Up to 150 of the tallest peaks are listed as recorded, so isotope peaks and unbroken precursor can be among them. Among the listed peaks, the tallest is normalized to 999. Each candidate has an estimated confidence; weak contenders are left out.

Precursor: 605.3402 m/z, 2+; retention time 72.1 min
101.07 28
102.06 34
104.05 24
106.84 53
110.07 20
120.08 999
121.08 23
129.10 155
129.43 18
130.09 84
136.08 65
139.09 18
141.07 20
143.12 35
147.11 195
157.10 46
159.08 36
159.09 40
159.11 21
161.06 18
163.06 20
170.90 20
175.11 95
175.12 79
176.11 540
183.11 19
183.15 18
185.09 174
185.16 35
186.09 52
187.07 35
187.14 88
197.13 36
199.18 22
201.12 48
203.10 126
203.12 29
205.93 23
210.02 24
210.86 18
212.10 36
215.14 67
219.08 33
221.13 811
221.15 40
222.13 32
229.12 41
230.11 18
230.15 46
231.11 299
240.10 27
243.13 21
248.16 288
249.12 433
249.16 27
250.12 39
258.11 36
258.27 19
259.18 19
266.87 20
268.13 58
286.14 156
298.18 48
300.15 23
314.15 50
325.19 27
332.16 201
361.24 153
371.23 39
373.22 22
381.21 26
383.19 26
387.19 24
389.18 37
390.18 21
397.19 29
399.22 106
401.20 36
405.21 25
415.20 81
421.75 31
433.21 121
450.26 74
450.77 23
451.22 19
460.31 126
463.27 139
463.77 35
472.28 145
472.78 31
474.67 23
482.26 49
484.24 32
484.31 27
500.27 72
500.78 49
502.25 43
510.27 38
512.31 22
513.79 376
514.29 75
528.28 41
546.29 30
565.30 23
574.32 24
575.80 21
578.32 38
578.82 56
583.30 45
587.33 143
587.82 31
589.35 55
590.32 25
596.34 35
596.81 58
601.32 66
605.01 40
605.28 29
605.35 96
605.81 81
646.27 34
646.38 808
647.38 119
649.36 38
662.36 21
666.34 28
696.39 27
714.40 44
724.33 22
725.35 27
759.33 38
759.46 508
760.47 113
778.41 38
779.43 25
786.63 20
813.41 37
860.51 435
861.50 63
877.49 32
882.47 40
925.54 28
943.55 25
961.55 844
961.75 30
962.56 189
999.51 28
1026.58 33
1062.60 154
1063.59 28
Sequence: FTTTLGEVITK
Match confidence: 99%
Other contenders: none
Chemical formula: C55H92N12O18; Precursor mass error: +0.5 ppm; Share of listed intensity explained: 66%; Backbone bonds with an ion: 10 of 10; Organism: Marchantia polymorpha; Measured neutral mass: 1208.666 Da; Residues whose order the peaks leave open: none
Annotation: y(1) (147.11), y(2) (248.16), y(3) (361.24), y(4) (460.31), y(5) (589.35), y(6) (646.38), y(7) (759.46), y(8) (860.51), y(9) (961.55), y(10) (1062.60), b(2) (249.12), b(4) (451.22), y(1)-H2O (129.10), y(1)-NH3 (130.09), y(2)-H2O (230.15), y(7)-H2O++ (371.23), y(8)-H2O++ (421.75), y(9)-H2O (943.55), y(9)-H2O++ (472.28), b(2)-H2O (231.11), b(3)-H2O (332.16), b(4)-H2O (433.21), b(5)-H2O (546.29), a(2) (221.13), int. GE-CO (159.08), int. TT-CO (175.11), int. TT-H2O (185.09), int. GE (187.07), int. TL-CO (187.14), int. TL-H2O (197.13), int. EV-CO (201.12), int. TT (203.10), int. TL (215.14), int. EV (229.12), int. GEV-H2O (268.13), int. GEV (286.14), int. LGE (300.15), int. LGEV (399.22), int. TLGE (401.20), imm(E) (102.06), imm(F) (120.08), imm(F) M+1 (121.08), a(2) M+1 (222.13), y(2) M+1 (249.16), b(2) M+1 (250.12), y(9)-H2O++ M+1 (472.78), y(6) M+1 (647.38), y(7) M+1 (760.47), y(9) M+1 (962.56)

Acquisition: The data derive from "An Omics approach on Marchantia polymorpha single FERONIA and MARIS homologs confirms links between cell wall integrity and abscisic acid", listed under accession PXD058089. The sample derives from Marchantia polymorpha. Experimental condition: run type: fraction series; material: thallus with rhizoids; pooled conditions: Tak-1, Tak-2, Mpfer-1, Mpmri-1; extract: strong cation exchange fractionation; fraction: SCX fraction 7. Peptides were produced with trypsin as the protease. Fragmentation by HCD; spectra measured on Q Exactive Plus.